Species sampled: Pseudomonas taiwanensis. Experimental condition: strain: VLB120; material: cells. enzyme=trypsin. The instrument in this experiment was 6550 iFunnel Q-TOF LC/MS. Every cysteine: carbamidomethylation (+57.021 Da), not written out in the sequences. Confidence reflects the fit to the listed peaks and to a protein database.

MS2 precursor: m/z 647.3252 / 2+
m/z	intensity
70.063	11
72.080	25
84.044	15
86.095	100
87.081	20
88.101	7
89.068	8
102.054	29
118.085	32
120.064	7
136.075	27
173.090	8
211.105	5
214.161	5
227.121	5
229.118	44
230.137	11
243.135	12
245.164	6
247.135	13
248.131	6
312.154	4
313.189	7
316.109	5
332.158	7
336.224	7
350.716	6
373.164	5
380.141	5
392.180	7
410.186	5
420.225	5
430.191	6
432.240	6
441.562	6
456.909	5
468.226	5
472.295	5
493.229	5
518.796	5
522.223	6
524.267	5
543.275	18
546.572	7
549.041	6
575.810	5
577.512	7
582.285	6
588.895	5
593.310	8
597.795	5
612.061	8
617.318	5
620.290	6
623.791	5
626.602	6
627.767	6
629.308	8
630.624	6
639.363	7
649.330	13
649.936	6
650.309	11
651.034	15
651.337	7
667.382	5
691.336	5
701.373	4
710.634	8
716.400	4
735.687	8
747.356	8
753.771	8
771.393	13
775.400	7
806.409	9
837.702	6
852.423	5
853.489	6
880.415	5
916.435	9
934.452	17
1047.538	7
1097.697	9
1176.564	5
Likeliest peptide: TAAEGILDYLEV
Match probability: 0.99
PTMs: none
Chemical formula: C58H92N12O21
Error: -10.9 ppm
Cleavages seen: 7 of 11
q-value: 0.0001
Stretches of unproven order: T1-A2, A3-G5, L7-D8
Ion assignments: y1 = 118.085 | b2 = 173.090 | b5 = 430.191 | b6 = 543.275 | b8 = 771.393 | b9 = 934.452 | b10 = 1047.538 | b11 = 1176.564 | y2-18 = 229.118 | y5-18 = 620.290 | b9-18 = 916.435 | LDY internal = 392.180 | Imm-V = 72.080 | Imm-E-18 = 84.044 | Imm-L/I = 86.095 | Imm-E = 102.054 | Imm-Y = 136.075